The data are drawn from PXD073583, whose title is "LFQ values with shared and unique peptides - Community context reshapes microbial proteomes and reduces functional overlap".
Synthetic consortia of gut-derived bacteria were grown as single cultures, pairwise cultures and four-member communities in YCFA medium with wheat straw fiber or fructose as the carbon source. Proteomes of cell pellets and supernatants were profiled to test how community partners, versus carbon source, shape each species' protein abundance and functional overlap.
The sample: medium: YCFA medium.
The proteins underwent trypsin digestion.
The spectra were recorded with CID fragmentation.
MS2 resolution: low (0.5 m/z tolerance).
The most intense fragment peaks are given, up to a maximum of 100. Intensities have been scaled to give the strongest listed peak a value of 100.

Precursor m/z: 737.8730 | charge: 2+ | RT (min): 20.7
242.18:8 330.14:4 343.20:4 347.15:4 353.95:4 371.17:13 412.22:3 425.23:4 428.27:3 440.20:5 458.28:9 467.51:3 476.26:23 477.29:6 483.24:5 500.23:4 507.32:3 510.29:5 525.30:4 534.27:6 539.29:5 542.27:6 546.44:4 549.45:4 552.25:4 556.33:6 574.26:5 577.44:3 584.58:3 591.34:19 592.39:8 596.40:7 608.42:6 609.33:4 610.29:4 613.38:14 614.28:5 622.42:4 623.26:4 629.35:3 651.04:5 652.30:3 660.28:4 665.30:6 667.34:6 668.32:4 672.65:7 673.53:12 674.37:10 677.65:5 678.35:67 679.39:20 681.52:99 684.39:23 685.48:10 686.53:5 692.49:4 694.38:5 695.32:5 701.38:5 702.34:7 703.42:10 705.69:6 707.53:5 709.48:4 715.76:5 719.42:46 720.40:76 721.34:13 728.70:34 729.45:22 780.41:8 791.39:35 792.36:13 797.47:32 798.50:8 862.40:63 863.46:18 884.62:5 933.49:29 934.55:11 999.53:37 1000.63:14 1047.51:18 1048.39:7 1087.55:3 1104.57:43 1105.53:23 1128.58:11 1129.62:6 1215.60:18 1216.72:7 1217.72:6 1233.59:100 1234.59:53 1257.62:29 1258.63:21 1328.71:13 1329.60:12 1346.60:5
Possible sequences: {"IKEGNAAISDEEAK": "99%"}
PTMs: none
Explained intensity: 73%
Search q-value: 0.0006
Source protein: Arginine--tRNA ligase (argS, A0A1M5ZLJ9)
Neutral mass: 1473.731 Da
Order not fixed by the main ion series: none
Peaks accounted for:
242.18: b2
330.14: y3-NH3
347.15: y3
371.17: b3
428.27: b4
458.28: y4-H2O or y9-H2O²⁺
476.26: y4
477.29: y4 M+1
525.30: b5-NH3
542.27: b5
574.26: y5-NH3
591.34: y5
592.39: y5 M+1
596.40: b6-NH3
613.38: b6
614.28: b6 M+1
660.28: y6-H2O
667.34: b7-NH3
678.35: y6
679.39: y6 M+1
681.52: y13²⁺
684.39: b7
685.48: b7 M+1
728.70: precursor-H2O²⁺
780.41: b8-NH3
791.39: y7
792.36: y7 M+1
797.47: b8
798.50: b8 M+1
862.40: y8
863.46: y8 M+1
884.62: b9
933.49: y9
934.55: y9 M+1
999.53: b10
1000.63: b10 M+1
1047.51: y10
1048.39: y10 M+1
1087.55: y11-NH3
1104.57: y11
1105.53: y11 M+1
1128.58: b11
1129.62: b11 M+1
1215.60: y12-H2O
1216.72: y12-H2O M+1
1233.59: y12
1234.59: y12 M+1
1257.62: b12
1258.63: b12 M+1
1328.71: b13
1329.60: b13 M+1